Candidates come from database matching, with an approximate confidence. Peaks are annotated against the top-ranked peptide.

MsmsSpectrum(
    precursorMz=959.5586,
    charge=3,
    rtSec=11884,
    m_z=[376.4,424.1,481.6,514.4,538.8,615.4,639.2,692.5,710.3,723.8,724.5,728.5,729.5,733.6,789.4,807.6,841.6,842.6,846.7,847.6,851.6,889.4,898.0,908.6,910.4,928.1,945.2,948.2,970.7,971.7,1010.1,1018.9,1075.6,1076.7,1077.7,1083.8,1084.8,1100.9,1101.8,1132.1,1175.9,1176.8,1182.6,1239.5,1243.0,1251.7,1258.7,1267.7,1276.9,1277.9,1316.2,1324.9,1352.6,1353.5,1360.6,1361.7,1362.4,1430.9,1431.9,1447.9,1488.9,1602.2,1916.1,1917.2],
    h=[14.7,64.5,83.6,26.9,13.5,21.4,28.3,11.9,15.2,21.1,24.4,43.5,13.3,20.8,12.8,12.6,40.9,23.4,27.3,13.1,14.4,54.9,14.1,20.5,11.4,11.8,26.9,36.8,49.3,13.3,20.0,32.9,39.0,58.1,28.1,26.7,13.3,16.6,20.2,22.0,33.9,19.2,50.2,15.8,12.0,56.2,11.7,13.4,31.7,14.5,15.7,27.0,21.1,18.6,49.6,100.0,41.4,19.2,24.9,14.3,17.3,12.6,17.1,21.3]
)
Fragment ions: y1 +K(tmt) = 376.4 | y2 +K(tmt) = 733.6 | y3 +I = 846.7 | y3^2 = 424.1 | y4^2 +D = 481.6 | y5 +D = 1076.7 | y6 +V = 1175.9 | y7 +T = 1276.9 | y7^2 = 639.2 | y13^2 = 1018.9 | y15^2 +LI = 1132.1 | y16^2 +T = 1182.6 | y18^2 +GL = 1267.7 | b3 +(tmt)-NGL = 514.4 | b4 +T = 615.4 | b5 +L = 728.5 | b6 +I = 841.6 | b7 +E = 970.7 | b8 +L = 1083.8 | b10 +W(diox)E = 1430.9 | b13^2 +GLT = 851.6 | b15 +VD = 1916.1 | y12-18^2 = 945.2 | b5 13C = 729.5 | b6 13C = 842.6 | y3 13C = 847.6 | b7 13C = 971.7 | y5 13C = 1077.7 | b8 13C = 1084.8 | y6 13C = 1176.8 | y7 13C = 1277.9 | b15 13C = 1917.2
Peptide call: (tmt)-NGLTLIELW(diox)EGLTVDDIK(tmt)K(tmt) - fairly confident
Elemental formula: C122[13C]12H221N26[15N]3O39 | Error: +0.9 ppm | Explained intensity: 54% | Bonds covered: 15 of 18 | Protein match: Succinyl-CoA:3-ketoacid coenzyme A transferase 1, mitochondrial (Oxct1, Q9D0K2) | Protein positions: 482-500 | Taxon: Mus musculus

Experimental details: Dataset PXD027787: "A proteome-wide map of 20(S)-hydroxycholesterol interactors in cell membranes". The sample material stems from Mus musculus. Conditions of this sample: strain: NIH3T3; material: cell lysate; extract: biotinylated 20(S)-hydroxycholesterol probe pulldown; method: TMT10plex labelling, real-time search. The peptides come from proteins digested with trypsin. Fragmentation by CID. Expect fragment mass errors of up to 0.5 m/z.